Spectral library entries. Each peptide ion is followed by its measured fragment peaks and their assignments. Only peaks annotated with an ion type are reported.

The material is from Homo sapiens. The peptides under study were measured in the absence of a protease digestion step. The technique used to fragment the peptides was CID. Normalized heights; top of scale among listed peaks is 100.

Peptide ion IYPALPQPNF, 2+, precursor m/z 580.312
1) 602.292	100 = y5
2) 558.328	97 = b5
3) 783.438	30 = b7
4) 377.181	27 = y3
5) 883.468	9 = y8
6) 715.377	6 = y6
7) 277.155	5 = b2
8) 994.537	5 = b9
9) 445.243	4 = b4
10) 655.380	4 = b6
11) 249.159	4 = a2
12) 530.332	3 = a5
13) 505.238	2 = y4
Conf.: confident

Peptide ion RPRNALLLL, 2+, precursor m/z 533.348
1) 467.801	100 = b8(2+)
2) 524.840	71 = parent-NH3(2+)
3) 411.258	68 = b7(2+)
4) 804.484	46 = b7-NH3
5) 691.400	27 = b6-NH3
6) 402.745	24 = b7-NH3(2+)
7) 909.588	23 = y8
8) 812.535	23 = y7
9) 459.288	19 = b8-NH3(2+)
10) 354.716	19 = b6(2+)
11) 254.161	18 = b2
12) 245.186	12 = y2
13) 821.510	12 = b7
14) 578.316	10 = b5-NH3
15) 917.569	7 = b8-NH3
16) 458.795	7 = b8-H2O(2+)
17) 298.174	7 = b5(2+)
18) 524.343	7 = parent-H2O(2+)
19) 346.203	6 = b6-NH3(2+)
20) 708.427	6 = b6
21) 262.656	5 = b4(2+)
22) 402.253	5 = b7-H2O(2+)
23) 410.262	4 = b3
24) 412.255	4 = int NALL
25) 507.278	3 = b4-NH3
26) 299.171	3 = int NAL
Conf.: confident

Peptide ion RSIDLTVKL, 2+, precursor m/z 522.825
1) 785.451	100 = b7
2) 472.251	31 = b4
3) 686.382	20 = b6
4) 573.397	17 = y5
5) 260.196	15 = y2
6) 668.371	9 = b6-H2O
7) 757.457	7 = a7
8) 767.440	6 = b7-H2O
9) 913.544	5 = b8
10) 585.335	5 = b5
11) 228.170	4 = int VK
12) 359.265	3 = y3
13) 555.386	3 = y5-H2O
14) 243.170	3 = y2-NH3
15) 460.313	2 = y4
16) 334.689	2 = b6-H2O(2+)
17) 384.224	2 = b7-H2O(2+)
Conf.: confident